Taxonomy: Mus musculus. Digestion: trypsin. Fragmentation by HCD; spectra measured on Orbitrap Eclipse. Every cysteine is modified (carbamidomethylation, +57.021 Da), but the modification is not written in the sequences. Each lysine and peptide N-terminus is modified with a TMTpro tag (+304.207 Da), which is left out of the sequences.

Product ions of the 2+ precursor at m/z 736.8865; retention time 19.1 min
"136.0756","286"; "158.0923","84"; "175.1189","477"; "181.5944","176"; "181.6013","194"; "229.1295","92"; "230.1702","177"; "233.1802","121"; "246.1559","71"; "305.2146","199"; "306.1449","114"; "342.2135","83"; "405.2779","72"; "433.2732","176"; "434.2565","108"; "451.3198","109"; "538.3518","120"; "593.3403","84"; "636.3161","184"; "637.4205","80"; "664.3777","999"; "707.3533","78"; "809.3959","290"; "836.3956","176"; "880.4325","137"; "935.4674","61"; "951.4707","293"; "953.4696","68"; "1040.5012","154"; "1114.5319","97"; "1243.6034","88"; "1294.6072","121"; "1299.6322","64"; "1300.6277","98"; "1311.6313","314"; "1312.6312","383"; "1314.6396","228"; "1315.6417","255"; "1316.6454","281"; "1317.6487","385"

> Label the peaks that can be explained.
imm(Y) 136.0756, y1-NH3 158.0923, y1 175.1189, y2-NH3 229.1295, y2 246.1559, cleaved tag 305.2146, int. AAY 306.1449, y3-NH3 342.2135, a1 405.2779, b1 433.2732, y5 593.3403, y6 664.3777, b5 809.3959, b6 880.4325, b7 951.4707, y9 953.4696, y10 1040.5012, b8 1114.5319

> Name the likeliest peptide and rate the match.
QSSSDAAYLAR
Confidence: very high, 99%

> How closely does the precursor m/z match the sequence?
m/z (calc) = 736.8869; error = -0.5 ppm.

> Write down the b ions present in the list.
b1, b5, b6, b7 and b8.